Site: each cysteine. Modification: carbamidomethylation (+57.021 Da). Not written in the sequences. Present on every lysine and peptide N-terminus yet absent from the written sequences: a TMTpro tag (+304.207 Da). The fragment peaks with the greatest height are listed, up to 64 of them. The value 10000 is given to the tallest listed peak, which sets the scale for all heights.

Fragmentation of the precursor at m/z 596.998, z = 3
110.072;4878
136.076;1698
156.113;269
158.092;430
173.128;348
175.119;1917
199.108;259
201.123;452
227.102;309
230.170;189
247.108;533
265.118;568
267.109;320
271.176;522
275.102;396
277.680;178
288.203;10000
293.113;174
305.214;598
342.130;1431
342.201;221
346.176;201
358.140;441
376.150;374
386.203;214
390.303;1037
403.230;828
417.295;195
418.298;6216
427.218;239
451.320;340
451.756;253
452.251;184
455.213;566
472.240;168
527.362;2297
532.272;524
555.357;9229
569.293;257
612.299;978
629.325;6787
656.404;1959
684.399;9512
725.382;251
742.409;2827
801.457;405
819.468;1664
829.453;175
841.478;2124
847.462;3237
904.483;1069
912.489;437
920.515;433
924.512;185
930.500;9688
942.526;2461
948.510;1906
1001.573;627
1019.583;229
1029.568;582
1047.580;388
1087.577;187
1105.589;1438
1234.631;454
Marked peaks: 175.119 -> y1 +R | 288.203 -> y2 +L | 403.230 -> y3 +D | 532.272 -> y4 +E | 629.325 -> y5 +P | 742.409 -> y6 +L | 841.478 -> y7 +V | 942.526 -> y8 +T | 1105.589 -> y9 +Y | 1234.631 -> y10 +E | 418.298 -> b1 +L | 555.357 -> b2 +H | 684.399 -> b3 +E | 847.462 -> b4 +Y | 948.510 -> b5 +T | 1047.580 -> b6 +V | 158.092 -> y1-NH3 | 271.176 -> y2-NH3 | 386.203 -> y3-NH3 | 612.299 -> y5-NH3 | 725.382 -> y6-NH3 | 924.512 -> y8-H2O | 1087.577 -> y9-H2O | 829.453 -> b4-H2O | 930.500 -> b5-H2O | 1029.568 -> b6-H2O | 390.303 -> a1 | 527.362 -> a2 | 656.404 -> a3 | 819.468 -> a4 | 920.515 -> a5 | 1019.583 -> a6 | 173.128 -> internal TV-CO | 199.108 -> internal PE-CO | 201.123 -> internal TV | 227.102 -> internal PE | 247.108 -> internal YT-H2O | 265.118 -> internal YT | 267.109 -> internal HE | 275.102 -> internal EY-H2O | 293.113 -> internal EY | 342.130 -> internal PED | 455.213 -> internal LPED | 110.072 -> immonium H | 136.076 -> immonium Y | 305.214 -> tag ion
Proposed sequence: LHEYTVLPEDLR
Estimated confidence: 99%
Elemental formula: C75[13C]7H130N18[15N]2O24 | Matched intensity: 94% | Bond coverage: 11 of 11 | Taxon: Python bivittatus | Precursor neutral mass: 1787.972 Da | Residues the ladder does not order: none

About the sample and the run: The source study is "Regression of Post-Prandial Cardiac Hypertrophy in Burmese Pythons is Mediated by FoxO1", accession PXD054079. Sample species: Python bivittatus. Conditions of this sample: material: heart ventricle tissue; mixed: pooled feeding timepoints (TMT multiplex). Proteins were proteolysed with trypsin. Instrument of acquisition: Q Exactive HF-X. Fragment m/z values are singly charged equivalents where a charge could be assigned, and as recorded otherwise.